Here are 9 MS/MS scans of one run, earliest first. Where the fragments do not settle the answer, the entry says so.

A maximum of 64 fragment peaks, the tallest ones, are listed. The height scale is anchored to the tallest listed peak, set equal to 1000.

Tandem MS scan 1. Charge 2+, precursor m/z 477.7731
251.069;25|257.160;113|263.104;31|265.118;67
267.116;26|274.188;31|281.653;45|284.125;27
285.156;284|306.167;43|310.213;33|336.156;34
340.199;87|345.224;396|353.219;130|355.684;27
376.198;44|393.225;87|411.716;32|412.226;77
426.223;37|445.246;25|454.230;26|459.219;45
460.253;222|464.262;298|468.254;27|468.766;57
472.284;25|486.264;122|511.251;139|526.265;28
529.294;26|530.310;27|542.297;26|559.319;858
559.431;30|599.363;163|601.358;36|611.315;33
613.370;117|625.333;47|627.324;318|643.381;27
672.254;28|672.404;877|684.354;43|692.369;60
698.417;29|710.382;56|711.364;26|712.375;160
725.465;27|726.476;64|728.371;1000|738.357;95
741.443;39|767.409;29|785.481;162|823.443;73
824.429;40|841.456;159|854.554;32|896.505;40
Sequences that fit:
  LLTYAFAR	good, 95%
Marked peaks: y3 at 393.225 | y4 at 464.262 | y5 at 627.324 | y6 at 728.371 | y7 at 841.456 | y3-NH3 at 376.198 | y6-H2O++ at 355.684 | y7-H2O at 823.443 | y7-NH3 at 824.429 | y7-H2O++ at 412.226 | b3-H2O at 310.213 | p-H2O++ at 468.766 | int(TYA) at 336.156

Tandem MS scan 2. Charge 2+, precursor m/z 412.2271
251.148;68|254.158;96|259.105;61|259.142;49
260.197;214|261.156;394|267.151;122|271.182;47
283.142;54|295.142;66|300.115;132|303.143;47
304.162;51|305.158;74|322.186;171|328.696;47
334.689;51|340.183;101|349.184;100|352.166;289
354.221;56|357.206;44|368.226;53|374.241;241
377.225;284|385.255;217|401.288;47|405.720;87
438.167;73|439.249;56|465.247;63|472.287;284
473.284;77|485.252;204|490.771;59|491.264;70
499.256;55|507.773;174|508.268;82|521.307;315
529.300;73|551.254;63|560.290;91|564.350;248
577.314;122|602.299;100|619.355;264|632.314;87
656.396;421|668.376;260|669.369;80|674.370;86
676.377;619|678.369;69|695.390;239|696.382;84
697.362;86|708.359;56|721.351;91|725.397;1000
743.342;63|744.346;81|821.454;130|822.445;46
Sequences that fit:
  FGFSPLR	fair, 75%
  something unlisted	speculative, 25%
Marked peaks: y3 at 385.255 | y4 at 472.287 | y5 at 619.355 | y6 at 676.377 | b3 at 352.166 | y3-NH3 at 368.226
Likely co-fragmented peptide: VGFFLNK [z=2] - y2 at 261.156 | y3 at 374.241 | y4 at 521.307 | y5 at 668.376 | y6 at 725.397

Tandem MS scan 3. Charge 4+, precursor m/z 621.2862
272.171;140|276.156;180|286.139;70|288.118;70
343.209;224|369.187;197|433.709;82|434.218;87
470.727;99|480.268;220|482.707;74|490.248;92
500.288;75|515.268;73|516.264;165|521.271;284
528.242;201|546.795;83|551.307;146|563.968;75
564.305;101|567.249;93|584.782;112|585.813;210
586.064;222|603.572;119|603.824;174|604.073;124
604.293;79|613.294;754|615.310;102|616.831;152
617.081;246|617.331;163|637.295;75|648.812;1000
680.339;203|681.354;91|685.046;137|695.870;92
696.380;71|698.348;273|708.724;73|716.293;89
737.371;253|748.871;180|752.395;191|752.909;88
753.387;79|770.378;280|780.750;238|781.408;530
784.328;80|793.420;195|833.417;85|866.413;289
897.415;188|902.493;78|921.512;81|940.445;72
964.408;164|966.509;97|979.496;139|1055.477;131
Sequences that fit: unidentified
Several fragments fit a peptide of similar m/z: AASEAHLLKPGTDVLLEGEAHAPR [z=4] - y2 at 272.171 | y3 at 343.209 | y4 at 480.268 | y5 at 551.307 | b6 at 567.249 | b7 at 680.339 | y7 at 737.371 | b8 at 793.420 | y8 at 866.413 | b9 at 921.512 | y9 at 979.496

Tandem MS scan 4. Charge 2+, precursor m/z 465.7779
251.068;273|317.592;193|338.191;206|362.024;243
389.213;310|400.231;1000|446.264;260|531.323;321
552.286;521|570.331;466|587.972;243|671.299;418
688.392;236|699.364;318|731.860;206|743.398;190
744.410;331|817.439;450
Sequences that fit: not identified

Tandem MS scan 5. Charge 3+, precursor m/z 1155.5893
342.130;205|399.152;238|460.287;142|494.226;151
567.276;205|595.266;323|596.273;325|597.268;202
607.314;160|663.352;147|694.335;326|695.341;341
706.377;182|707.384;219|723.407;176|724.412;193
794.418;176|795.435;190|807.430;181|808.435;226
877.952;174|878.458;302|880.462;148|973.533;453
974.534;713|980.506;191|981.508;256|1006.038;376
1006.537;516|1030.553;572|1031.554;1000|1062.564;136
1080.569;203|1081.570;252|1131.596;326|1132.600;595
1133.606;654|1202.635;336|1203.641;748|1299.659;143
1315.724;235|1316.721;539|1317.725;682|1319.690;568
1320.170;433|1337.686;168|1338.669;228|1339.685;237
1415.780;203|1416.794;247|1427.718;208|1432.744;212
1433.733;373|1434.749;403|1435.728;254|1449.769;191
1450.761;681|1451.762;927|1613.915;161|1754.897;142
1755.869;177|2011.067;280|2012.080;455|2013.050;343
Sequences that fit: no peptide assigned

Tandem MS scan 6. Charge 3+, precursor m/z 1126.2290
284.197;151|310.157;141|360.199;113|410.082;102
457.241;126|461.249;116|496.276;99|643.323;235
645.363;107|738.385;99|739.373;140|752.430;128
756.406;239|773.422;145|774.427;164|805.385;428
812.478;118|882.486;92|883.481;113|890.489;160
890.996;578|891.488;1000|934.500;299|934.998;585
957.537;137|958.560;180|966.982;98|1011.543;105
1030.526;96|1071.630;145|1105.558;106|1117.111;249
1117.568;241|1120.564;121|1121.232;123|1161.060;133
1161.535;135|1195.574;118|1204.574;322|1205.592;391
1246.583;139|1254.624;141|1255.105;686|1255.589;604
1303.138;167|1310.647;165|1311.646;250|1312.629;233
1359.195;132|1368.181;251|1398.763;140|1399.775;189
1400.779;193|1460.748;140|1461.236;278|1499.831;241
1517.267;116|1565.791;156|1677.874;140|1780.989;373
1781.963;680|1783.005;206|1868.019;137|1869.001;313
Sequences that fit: no confident match
Several fragments fit a peptide of similar m/z: LGIVSPGQVQEALALQALTGQR [z=2] - b3 at 284.197 | y3 at 360.199 | y4 at 461.249 | b8 at 752.430 | y7 at 773.422 | y13 at 1398.763

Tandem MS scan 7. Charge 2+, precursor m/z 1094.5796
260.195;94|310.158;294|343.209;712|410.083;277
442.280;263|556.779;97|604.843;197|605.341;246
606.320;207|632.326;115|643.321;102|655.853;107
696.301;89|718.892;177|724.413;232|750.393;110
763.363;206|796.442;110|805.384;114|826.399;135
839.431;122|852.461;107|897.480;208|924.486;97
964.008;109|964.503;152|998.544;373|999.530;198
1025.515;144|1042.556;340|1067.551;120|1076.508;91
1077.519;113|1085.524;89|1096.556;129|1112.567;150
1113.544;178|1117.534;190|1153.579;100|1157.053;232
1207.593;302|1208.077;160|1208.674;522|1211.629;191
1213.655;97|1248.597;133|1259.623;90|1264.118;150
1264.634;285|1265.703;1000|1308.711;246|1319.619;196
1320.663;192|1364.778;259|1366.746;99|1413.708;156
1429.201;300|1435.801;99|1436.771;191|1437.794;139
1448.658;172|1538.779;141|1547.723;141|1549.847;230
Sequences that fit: no peptide assigned

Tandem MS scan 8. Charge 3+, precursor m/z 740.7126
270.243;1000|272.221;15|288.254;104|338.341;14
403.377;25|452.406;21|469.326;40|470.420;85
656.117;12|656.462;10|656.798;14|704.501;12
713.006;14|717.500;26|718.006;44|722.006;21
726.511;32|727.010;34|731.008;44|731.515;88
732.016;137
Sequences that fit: none found

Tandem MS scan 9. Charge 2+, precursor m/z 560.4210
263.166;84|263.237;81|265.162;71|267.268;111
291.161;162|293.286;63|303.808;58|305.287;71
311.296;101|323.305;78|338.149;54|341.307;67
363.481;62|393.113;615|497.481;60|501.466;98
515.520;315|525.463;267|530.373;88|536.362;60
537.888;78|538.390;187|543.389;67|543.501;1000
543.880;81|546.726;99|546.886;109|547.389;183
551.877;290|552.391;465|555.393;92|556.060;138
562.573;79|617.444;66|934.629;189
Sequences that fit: not identified

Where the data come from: The sample analysed here came from Myxococcus xanthus. The study asks how the diguanylate cyclase DmxA is recruited to the cell division site in Myxococcus xanthus and how its cytokinesis-timed c-di-GMP burst yields phenotypically similar daughter cells. Proximity labelling with miniTurbo-tagged baits (DmxA, FtsK) versus an sfGFP-miniTurbo control was used in cephalexin-treated cells to find divisome partners. Recorded for this sample: material: cells; treatment: biotin 100 µM and cephalexin 35 µg/ml; time: 4 h; medium: 1% CTT liquid medium; extract: streptavidin enrichment of biotinylated proteins, on-bead tryptic digest. Proteins were proteolysed with trypsin. For these measurements the instrument was Orbitrap Exploris 480 and fragmentation was done by HCD.